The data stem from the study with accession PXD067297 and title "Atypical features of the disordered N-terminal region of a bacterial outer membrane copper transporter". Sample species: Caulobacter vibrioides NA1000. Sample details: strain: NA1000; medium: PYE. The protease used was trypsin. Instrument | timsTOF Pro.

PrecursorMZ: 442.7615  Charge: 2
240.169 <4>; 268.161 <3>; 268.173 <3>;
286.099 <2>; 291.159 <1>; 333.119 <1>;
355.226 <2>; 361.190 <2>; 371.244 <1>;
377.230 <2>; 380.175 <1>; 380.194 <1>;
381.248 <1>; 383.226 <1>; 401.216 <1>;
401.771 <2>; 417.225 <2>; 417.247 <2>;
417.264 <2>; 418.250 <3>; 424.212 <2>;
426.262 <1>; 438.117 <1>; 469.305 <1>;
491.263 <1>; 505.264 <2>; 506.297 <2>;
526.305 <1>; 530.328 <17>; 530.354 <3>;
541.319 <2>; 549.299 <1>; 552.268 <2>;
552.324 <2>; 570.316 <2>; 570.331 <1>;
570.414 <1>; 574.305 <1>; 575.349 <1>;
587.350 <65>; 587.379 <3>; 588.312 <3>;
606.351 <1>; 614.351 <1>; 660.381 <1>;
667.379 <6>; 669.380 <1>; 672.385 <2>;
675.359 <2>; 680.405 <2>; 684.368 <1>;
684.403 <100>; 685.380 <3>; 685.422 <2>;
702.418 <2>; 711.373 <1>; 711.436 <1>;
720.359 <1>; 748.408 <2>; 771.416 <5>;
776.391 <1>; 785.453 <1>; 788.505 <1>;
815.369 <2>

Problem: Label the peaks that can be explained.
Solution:
417.25 y3 +LER
530.33 y4 +I
587.35 y5 +G
684.40 y6 +P
570.33 y5-NH3
667.38 y6-NH3
381.25 internal-IPGI

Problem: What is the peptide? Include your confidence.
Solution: SIPGILER
P(correct): 95%

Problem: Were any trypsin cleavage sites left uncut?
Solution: The peptide contains none.

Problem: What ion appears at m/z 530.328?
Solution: The peak at m/z 530.328 belongs to y4, i.e. the last 4 residues (ILER), charge 1+.

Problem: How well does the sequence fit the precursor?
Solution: From the calculated m/z, 442.7636, an error of -4.8 ppm follows.